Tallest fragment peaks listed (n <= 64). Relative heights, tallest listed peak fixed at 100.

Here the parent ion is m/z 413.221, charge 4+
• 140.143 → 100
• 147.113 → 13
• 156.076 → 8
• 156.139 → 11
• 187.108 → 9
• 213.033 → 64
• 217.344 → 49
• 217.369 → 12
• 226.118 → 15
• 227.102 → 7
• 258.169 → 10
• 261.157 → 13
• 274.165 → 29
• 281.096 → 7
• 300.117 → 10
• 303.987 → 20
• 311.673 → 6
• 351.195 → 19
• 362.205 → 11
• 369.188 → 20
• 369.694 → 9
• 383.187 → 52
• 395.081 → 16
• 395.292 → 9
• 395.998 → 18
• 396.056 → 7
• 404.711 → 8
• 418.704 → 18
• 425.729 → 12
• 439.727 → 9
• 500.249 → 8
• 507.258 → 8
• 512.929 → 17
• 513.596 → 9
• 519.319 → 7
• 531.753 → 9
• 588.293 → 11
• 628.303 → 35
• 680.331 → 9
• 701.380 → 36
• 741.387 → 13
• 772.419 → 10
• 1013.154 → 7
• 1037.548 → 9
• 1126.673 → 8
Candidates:
  IDRLDGAHAPELTNK (confidence 99%)
Modified residues: none
Formula: C70H116N22O24
Explained intensity: 22%
Protein match: Glutaredoxin 3 (glrx3, Q5XJ54)
Location: 88-102
Neutral mass: 1648.855 Da
Residues whose order the peaks leave open: D2-D5, G6-A7, P10-E11
Interpreted peaks:
147.113: y1
261.157: y2
351.195: y6(2+)
362.205: y3
439.727: b8(2+)
500.249: DRLD internal
512.929: y14(3+)
588.293: b11(2+)
701.380: y6
741.387: b7
772.419: y7
1037.548: y10

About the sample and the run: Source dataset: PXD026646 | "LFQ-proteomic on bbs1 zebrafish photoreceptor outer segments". Organism of origin: Danio rerio. Experimental condition: material: photoreceptor outer segments (retina); genotype: bbs1 knockout; time: adult, 5 months; extract: sucrose gradient enriched outer segments. Protease: trypsin. MS instrument: Q Exactive HF | fragmentation: HCD.